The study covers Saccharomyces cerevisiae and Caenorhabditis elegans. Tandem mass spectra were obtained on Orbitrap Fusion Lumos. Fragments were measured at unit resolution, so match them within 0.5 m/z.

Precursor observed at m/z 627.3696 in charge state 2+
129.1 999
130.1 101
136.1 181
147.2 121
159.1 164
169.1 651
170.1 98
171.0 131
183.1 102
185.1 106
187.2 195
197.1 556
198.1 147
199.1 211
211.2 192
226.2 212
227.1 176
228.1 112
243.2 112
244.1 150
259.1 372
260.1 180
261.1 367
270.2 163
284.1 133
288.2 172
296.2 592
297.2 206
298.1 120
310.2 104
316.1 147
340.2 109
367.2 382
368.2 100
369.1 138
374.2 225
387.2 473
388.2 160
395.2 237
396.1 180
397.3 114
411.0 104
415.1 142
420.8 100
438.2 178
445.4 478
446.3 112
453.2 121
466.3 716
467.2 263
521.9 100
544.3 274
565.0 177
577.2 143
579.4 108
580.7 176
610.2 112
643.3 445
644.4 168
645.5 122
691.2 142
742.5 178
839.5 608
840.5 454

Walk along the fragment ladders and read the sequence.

The precursor, m/z 627.3696 with charge state 2+, has neutral mass 1252.725 Da.

Reading from the C-terminal end, the y series starts at water plus a proton (19.018):
y1 147.2: +128.2 = K/Q
y2 261.1: +113.9 = N
y3 374.2: +113.1 = L/I
y4 445.4: +71.2 = A
y5 544.3: +98.9 = V
y6 643.3: +99.0 = V
y7 742.5: +99.2 = V
y8 839.5: +97.0 = P
MH+ - last y ion: 414.2 = a gap that this step does not resolve

Here is the b series, read from the N-terminus and starting from a proton (1.007):
b2 259.1: +258.1 = possibly E + E
b3 316.1: +57.0 = G
b4 415.1: +99.0 = V

These singly charged ions give only part of the sequence: {258.1}GVPVVVALN(K/Q). Mass does not tell L from I, so L stands for either.

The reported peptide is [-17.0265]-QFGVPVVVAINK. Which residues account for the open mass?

Gap 258.1 -> [-17.0265]-QF (258.100)
The whole peptide comes to 1252.718 Da, against 1252.725 measured.

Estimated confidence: 99%
Ions assigned: 129.1 y1-H2O, 147.2 y1, 243.2 y2-H2O, 244.1 y2-NH3, 259.1 b2, 261.1 y2, 288.2 a3, 316.1 b3, 374.2 y3, 387.2 a4, 415.1 b4, 445.4 y4, 446.3 y4 isotope, 544.3 y5, 643.3 y6, 644.4 y6 isotope, 742.5 y7, 839.5 y8